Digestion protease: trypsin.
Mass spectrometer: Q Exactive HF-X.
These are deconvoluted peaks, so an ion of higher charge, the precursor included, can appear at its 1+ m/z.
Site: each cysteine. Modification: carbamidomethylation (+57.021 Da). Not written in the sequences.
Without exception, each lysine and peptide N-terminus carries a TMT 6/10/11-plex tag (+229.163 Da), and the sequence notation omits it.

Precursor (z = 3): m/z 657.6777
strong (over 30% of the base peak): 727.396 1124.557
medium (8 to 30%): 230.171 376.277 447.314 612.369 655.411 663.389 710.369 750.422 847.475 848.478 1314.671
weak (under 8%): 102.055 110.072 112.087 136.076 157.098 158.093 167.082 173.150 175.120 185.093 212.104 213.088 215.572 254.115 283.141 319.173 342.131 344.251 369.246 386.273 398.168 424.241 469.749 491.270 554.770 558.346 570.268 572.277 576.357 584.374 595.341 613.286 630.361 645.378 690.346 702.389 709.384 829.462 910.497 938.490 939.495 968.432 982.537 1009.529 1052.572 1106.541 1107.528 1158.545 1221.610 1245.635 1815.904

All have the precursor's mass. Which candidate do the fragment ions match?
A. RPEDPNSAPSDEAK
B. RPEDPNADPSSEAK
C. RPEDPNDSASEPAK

Answer: B
The number of matched b and y ions is 8 for A, 15 for B and 7 for C.

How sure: 0.99
Peak assignments:
| m/z | ion |
|---|---|
| 376.277 | y1 |
| 447.314 | y2 |
| 576.357 | y3 |
| 663.389 | y4 |
| 750.422 | y5 |
| 847.475 | y6 |
| 424.241 | y6^2 |
| 386.273 | b1 |
| 612.369 | b3 |
| 727.396 | b4 |
| 938.490 | b6 |
| 469.749 | b6^2 |
| 1009.529 | b7 |
| 1124.557 | b8 |
| 1221.610 | b9 |
| 558.346 | y3-H2O |
| 645.378 | y4-H2O |
| 829.462 | y6-H2O |
| 595.341 | b3-NH3 |
| 709.384 | b4-H2O |
| 710.369 | b4-NH3 |
| 1106.541 | b8-H2O |
| 1107.528 | b8-NH3 |
| 584.374 | a3 |
| 910.497 | a6 |
| 157.098 | internal PS-CO |
| 167.082 | internal PS-H2O |
| 185.093 | internal PS |
| 212.104 | internal PN |
| 213.088 | internal DP |
| 283.141 | internal PNA |
| 342.131 | internal PED |
| 398.168 | internal DPNA |
| 102.055 | imm. E |
| 112.087 | imm. R-NH3 |
| 230.171 | whole tag |